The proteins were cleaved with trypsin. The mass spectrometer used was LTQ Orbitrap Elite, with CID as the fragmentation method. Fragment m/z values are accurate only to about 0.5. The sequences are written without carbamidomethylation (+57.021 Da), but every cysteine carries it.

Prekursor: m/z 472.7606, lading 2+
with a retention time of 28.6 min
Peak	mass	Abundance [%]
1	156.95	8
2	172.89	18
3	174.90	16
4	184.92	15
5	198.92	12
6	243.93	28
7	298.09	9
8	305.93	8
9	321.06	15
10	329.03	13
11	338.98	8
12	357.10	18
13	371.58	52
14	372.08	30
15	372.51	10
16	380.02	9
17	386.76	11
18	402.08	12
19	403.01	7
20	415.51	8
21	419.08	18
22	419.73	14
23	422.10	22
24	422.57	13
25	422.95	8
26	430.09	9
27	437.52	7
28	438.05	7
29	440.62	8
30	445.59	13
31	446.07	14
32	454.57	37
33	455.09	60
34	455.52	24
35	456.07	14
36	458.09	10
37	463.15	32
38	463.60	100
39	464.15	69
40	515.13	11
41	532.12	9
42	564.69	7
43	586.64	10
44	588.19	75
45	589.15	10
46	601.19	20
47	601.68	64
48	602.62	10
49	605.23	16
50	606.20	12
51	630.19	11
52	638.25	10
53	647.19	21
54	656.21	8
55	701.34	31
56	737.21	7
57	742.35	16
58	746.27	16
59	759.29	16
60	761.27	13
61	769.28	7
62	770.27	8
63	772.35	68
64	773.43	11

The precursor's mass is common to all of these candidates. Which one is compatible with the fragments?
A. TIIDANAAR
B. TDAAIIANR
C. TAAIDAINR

C, i.e. TAAIDAINR. Match counts for b and y ions: 3 for A, 6 for B and 12 for C.

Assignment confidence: confident, 98%
Fragment ions:
y1	174.90
y3	402.08
y5	588.19
y6	701.34
y7	772.35
y7²⁺	386.76
y8²⁺	422.10
b2	172.89
b3	243.93
b4	357.10
b7	656.21
b8	770.27
y1-H2O	156.95
b7-H2O	638.25
prec-H2O²⁺	463.60
y5 13C	589.15
y7 13C	773.43